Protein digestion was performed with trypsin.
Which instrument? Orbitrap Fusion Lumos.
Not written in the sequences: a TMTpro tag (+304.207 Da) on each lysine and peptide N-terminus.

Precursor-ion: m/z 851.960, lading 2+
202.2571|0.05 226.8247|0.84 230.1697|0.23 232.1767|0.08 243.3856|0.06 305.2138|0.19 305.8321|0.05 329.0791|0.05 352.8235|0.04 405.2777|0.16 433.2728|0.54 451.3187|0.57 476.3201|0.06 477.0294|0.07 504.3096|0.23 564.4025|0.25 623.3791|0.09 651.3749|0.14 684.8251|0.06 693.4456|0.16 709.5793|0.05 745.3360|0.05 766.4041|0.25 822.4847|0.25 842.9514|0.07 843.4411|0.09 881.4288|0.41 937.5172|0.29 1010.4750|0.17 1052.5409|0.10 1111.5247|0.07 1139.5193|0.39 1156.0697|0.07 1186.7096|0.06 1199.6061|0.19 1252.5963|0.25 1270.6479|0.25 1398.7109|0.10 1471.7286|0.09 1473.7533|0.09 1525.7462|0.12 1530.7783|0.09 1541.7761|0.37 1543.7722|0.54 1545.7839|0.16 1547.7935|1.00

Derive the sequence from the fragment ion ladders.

Neutral precursor mass: 1701.905 Da, from m/z 851.960 at charge 2+.

With water plus a proton (19.018) as the starting point, the y ladder from the C-terminus reads:
y1 451.3187: +432.3009 = K(+304.21)
y2 564.4025: +113.0838 = L/I
y3 693.4456: +129.0431 = E
y4 822.4847: +129.0391 = E
y5 937.5172: +115.0325 = D
y6 1052.5409: +115.0237 = D
y7 1199.6061: +147.0652 = F
y8 1270.6479: +71.0418 = A
From the last y ion to the whole peptide (MH+): 432.26 = Q with the terminal +304.21

b series, read from the N-terminus, beginning at a proton (1.007):
b1 433.2728: +432.2655 = Q with the terminal +304.21
b2 504.3096: +71.0368 = A
b3 651.3749: +147.0653 = F
b4 766.4041: +115.0292 = D
b5 881.4288: +115.0247 = D
b6 1010.4750: +129.0462 = E
b7 1139.5193: +129.0443 = E
b8 1252.5963: +113.0770 = L/I
Subtract the last b ion from the whole peptide (MH+, less water): 432.31 = K(+304.21)

For the matched peptide, QAFDDEELK, the calculated mass is 1701.907 Da. The ladders do not distinguish L from I.

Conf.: 99%
Peak identities: 451.3187 y1, 433.2728 b1, 881.4288 b5, 1139.5193 b7, 937.5172 y5, 822.4847 y4, 1252.5963 b8, 1270.6479 y8, 564.4025 y2, 766.4041 b4, 504.3096 b2, 305.2138 cleaved tag, 1199.6061 y7, 1010.4750 b6, 693.4456 y3, 405.2777 a1, 651.3749 b3, 1052.5409 y6, 843.4411 p-NH3²⁺, 623.3791 a3, 1111.5247 a7, 842.9514 p-H2O²⁺, 476.3201 a2